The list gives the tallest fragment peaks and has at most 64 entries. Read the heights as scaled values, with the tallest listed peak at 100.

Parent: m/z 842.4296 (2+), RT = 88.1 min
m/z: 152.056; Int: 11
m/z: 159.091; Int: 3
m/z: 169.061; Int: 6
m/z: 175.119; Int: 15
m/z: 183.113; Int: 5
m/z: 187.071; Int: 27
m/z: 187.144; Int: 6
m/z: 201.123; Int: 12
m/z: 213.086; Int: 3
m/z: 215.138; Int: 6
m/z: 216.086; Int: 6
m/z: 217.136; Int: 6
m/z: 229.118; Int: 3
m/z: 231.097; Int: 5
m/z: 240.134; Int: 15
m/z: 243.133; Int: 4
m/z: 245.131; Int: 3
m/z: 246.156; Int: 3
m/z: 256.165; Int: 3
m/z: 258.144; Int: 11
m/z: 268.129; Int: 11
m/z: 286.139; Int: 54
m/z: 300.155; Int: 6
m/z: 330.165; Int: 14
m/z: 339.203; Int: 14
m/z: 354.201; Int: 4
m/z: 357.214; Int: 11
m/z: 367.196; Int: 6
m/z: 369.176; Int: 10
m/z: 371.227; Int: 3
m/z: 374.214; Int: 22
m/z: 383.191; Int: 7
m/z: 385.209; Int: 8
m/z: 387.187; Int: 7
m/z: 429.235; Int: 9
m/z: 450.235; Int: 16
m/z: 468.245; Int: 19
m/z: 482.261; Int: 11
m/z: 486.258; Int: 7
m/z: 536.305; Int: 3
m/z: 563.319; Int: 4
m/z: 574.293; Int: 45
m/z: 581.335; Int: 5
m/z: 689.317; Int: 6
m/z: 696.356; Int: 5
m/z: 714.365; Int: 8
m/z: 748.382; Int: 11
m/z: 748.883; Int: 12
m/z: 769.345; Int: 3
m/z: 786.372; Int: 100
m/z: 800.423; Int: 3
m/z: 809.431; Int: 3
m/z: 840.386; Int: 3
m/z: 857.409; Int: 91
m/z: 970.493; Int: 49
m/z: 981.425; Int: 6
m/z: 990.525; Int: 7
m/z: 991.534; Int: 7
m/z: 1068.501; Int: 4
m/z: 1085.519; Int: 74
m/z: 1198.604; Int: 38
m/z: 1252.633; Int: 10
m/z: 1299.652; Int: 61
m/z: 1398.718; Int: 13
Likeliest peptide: EGVVTLDIAPDAEGAAR
Certainty: very high
Elemental formula: C71H118N20O27
Theoretical neutral mass: 1682.8475 Da
Mass error: -1.7 ppm
Bond coverage: 13 of 16
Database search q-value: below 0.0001
Protein match: Small ribosomal subunit protein bS1 (SPOA0306, Q5LKS3)
Precursor neutral mass: 1682.845 Da
Residues the ladder does not order: E1-G2, A12-E13, G14-A15
Marked peaks:
| m/z | ion |
|---|---|
| 169.061 | b2-H2O |
| 175.119 | y1 |
| 183.113 | int(VT-H2O) |
| 187.071 | b2 |
| 187.144 | int(TL-CO) |
| 201.123 | int(VT) |
| 213.086 | int(PD) |
| 215.138 | int(TL) |
| 229.118 | int(LD) |
| 246.156 | y2 |
| 256.165 | int(GVV) |
| 258.144 | a3 |
| 268.129 | b3-H2O |
| 286.139 | b3 |
| 300.155 | int(DIA) |
| 330.165 | int(TLD) |
| 357.214 | a4 |
| 367.196 | b4-H2O |
| 374.214 | y4 |
| 385.209 | b4 |
| 429.235 | int(VTLD) |
| 468.245 | b5-H2O |
| 486.258 | b5 |
| 574.293 | y6 |
| 689.317 | y7 |
| 696.356 | b7-H2O |
| 714.365 | b7 |
| 769.345 | y8-NH3 |
| 786.372 | y8 |
| 809.431 | b8-H2O |
| 840.386 | y9-NH3 |
| 857.409 | y9 |
| 970.493 | y10 |
| 1068.501 | y11-NH3 |
| 1085.519 | y11 |
| 1198.604 | y12 |
| 1299.652 | y13 |
| 1398.718 | y14 |

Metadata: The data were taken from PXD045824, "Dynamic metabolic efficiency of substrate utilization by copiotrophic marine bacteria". Organisms in this study: Alteromonas macleodii and Ruegeria pomeroyi DSS-3. Experimental condition: strain: DSS-3; material: cells; medium: glucose + acetate. The proteins were cleaved with trypsin. Source instrument: Orbitrap Fusion.